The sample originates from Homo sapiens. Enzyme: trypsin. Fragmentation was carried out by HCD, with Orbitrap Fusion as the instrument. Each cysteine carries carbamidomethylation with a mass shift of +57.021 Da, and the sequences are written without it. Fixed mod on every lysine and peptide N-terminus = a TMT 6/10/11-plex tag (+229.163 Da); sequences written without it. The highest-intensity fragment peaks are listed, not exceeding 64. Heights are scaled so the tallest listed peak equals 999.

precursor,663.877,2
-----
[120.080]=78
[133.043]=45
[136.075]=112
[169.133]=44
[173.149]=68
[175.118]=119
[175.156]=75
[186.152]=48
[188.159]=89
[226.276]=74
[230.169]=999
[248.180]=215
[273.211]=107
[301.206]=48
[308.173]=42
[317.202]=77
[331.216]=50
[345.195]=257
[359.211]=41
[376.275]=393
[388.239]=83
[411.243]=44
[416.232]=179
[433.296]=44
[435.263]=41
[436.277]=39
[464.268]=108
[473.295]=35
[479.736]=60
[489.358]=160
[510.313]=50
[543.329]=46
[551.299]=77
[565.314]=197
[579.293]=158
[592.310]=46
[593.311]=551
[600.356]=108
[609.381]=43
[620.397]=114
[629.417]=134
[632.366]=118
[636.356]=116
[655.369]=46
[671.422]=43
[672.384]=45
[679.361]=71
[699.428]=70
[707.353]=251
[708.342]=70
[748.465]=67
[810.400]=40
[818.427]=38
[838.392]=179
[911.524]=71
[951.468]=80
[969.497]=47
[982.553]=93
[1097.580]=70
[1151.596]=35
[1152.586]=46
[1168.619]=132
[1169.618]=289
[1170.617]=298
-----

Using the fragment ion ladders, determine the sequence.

The precursor m/z of 663.877 at charge 2+ translates to a neutral mass of 1325.739 Da.

The y series is read from the C-terminus and starts from water plus a proton (19.018):
y1 376.275: +357.257 = K(+229.16)
y2 489.358: +113.083 = L/I
y3 620.397: +131.039 = M
y5 911.524: +291.127 = maybe Q + Y; order not shown
y6 982.553: +71.029 = A
Mass difference, last y ion to MH+: 344.19 = D with the terminal +229.16

Here is the b series, read from the N-terminus and starting from a proton (1.007):
b1 345.195: +344.188 = D with the terminal +229.16
b2 416.232: +71.037 = A
b3 579.293: +163.061 = Y
b4 707.353: +128.060 = Q
b5 838.392: +131.039 = M
b6 951.468: +113.076 = L/I
(MH+ - H2O) less the final b ion: 357.27 = K(+229.16)

With a calculated mass of 1325.742 Da, DAYQMLK is the matched peptide. Caveat: nothing in these steps tells L from I.

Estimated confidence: 0.99
Fragment matches:
  136.075 imm(Y)
  230.169 intact tag
  317.202 a1
  345.195 b1
  376.275 y1
  388.239 a2
  416.232 b2
  489.358 y2
  551.299 a3
  579.293 b3
  620.397 y3
  679.361 a4
  707.353 b4
  810.400 a5
  838.392 b5
  911.524 y5
  951.468 b6
  982.553 y6